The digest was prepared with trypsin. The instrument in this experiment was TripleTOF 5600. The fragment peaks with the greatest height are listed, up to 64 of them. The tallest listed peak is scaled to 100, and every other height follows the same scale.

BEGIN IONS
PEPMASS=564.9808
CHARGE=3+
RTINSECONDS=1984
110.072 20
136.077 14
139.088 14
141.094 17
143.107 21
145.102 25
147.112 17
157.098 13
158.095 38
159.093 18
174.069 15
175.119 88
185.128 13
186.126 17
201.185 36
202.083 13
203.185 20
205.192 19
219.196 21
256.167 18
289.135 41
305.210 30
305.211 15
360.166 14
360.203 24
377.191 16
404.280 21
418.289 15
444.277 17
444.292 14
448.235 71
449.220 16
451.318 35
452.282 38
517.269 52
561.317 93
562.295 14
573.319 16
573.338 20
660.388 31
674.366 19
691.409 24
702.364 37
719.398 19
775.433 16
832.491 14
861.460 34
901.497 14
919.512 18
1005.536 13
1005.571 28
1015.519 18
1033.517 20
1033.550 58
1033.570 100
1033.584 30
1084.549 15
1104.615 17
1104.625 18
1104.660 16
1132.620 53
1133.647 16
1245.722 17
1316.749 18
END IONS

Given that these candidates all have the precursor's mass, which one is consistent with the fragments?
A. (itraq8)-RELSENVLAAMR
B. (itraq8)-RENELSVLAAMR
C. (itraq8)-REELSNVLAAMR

Answer: C
b and y ion matches: 10 for A, 9 for B and 14 for C.

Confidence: 99%
Peak identities: {"y1-NH3": 158.095, "y1": 175.119, "int(LA)": 185.128, "int(SN)": 202.083, "int(LAA)": 256.167, "y2-NH3": 289.135, "intact tag": 305.211, "y3-NH3": 360.166, "b3++": 360.203, "y3": 377.191, "y4": 448.235, "y5": 561.317, "b2-NH3": 573.338, "y6": 660.388, "a3": 691.409, "b3-NH3": 702.364, "b3": 719.398, "b4": 832.491, "y8": 861.460, "b5-H2O": 901.497, "b5": 919.512, "b6": 1033.550, "a7": 1104.625, "b7": 1132.620, "b8": 1245.722, "b9": 1316.749}